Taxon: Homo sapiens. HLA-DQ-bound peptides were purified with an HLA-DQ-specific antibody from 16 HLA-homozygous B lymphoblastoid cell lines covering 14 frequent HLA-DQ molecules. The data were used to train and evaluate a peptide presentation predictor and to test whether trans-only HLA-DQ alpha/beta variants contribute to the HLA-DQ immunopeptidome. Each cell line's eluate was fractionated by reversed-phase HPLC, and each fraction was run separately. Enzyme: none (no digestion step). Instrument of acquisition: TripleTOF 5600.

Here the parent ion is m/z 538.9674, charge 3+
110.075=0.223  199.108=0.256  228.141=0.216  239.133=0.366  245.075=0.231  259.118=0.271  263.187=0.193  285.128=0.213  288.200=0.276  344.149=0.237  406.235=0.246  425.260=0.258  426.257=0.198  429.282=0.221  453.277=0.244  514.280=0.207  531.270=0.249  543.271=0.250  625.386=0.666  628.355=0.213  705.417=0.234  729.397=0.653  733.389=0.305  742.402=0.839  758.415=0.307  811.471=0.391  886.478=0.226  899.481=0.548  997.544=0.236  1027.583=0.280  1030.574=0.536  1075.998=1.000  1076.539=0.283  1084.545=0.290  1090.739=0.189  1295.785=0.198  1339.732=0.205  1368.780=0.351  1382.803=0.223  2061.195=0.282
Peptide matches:
#1 VDELKGIMVRNIDL (prob. 0.99)
Intensity explained: 25%; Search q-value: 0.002; From protein: Vesicle-associated membrane protein 7 (VAMP7, P51809); Position in protein: 133-146; Precursor neutral mass: 1613.880 Da
What each peak is: 1030.57 [y9]; 758.42 [y13(2+)]; 344.15 [b3]; 886.48 [b8]; 628.36 [b11(2+)]; 1368.78 [b12]; 742.40 [b13(2+)]; 1382.80 [y12-H2O]; 733.39 [b13-H2O(2+)]